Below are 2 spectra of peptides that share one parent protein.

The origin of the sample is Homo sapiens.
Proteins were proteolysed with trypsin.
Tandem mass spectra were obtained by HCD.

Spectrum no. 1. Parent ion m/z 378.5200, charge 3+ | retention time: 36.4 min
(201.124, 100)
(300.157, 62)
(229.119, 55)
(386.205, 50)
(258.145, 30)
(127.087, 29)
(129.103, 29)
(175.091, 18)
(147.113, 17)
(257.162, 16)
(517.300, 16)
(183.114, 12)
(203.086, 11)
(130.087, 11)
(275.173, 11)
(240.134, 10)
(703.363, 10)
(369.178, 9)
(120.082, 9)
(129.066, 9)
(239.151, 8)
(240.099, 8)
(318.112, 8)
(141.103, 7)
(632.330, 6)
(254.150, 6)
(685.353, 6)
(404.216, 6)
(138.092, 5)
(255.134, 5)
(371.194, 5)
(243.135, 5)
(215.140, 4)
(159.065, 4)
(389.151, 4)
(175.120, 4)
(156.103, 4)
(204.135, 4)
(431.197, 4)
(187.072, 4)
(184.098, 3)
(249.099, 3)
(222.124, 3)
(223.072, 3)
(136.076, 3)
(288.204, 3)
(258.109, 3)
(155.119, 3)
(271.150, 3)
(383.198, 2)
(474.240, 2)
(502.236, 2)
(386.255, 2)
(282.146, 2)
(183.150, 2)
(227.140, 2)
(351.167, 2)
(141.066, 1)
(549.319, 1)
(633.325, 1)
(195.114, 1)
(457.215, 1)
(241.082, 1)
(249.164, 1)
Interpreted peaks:
y(1)+	147.113
y(2)+	275.173
y(2)++	138.092
y(3)+	404.216
y(4)+	517.300
y(5)+	632.330
y(6)+	703.363
b(2)+	229.119
b(3)+	300.157
b(4)+	431.197
b(5)+	502.236
y(1)-H2O+	129.103
y(1)-NH3+	130.087
y(2)-H2O+	257.162
y(2)-NH3+	258.145
y(3)-H2O+	386.205
y(6)-H2O+	685.353
b(3)-H2O+	282.146
a(2)+	201.124
a(5)+	474.240
int AM-CO	175.091
int AD	187.072
int AM	203.086
int LE-CO	215.140
int EQ-H2O	240.099
int LE	243.135
int EQ	258.109
int MAD	318.112
int LEQ	371.194
int AMAD	389.151
Best match: DLAMADLEQK 90%

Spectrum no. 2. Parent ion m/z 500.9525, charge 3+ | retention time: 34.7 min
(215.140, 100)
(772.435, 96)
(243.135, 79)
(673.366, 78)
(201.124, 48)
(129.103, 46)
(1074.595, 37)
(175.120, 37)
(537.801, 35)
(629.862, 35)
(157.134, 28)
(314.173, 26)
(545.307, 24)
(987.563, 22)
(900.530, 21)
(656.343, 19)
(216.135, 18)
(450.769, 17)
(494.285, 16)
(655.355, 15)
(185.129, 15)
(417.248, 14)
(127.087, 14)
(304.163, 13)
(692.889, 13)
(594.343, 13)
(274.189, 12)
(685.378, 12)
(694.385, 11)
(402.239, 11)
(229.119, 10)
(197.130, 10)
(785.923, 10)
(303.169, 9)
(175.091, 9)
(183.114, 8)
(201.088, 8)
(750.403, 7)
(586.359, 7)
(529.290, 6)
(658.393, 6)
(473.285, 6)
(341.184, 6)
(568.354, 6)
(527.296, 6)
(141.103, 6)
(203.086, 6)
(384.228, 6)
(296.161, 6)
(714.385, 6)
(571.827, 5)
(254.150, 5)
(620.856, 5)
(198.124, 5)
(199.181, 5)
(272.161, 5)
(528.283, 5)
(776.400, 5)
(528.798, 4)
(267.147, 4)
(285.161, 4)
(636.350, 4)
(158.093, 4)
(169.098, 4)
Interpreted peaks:
y(1)+	175.120
y(2)+	304.163
y(3)+	417.248
y(4)+	545.307
y(5)+	673.366
y(6)+	772.435
y(7)+	900.530
y(7)++	450.769
y(8)+	987.563
y(8)++	494.285
y(9)+	1074.595
y(9)++	537.801
y(10)++	594.343
y(11)++	629.862
y(12)++	694.385
b(2)+	243.135
b(3)+	314.173
y(1)-NH3+	158.093
y(4)-H2O+	527.296
y(4)-NH3+	528.283
y(5)-H2O+	655.355
y(5)-NH3+	656.343
y(9)-H2O++	528.798
y(9)-NH3++	529.290
y(11)-H2O++	620.856
y(12)-H2O++	685.378
b(3)-H2O+	296.161
a(2)+	215.140
int AL-CO	157.134
int LS-H2O	183.114
int AL	185.129
int SK-H2O	198.124
int EA	201.088
int LS	201.124
int SK	216.135
int ALS-H2O	254.150
int ALS	272.161
int SSK	303.169
int SSKV	402.239
Best match: IEALSSKVQQLER 99%

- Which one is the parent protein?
  TNF receptor-associated factor 2 (TRAF2, Q12933).

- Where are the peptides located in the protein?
  IEALSSKVQQLER (314-326), DLAMADLEQK (332-341).

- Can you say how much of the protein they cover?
  Out of 501 residues, 23; that is 5%.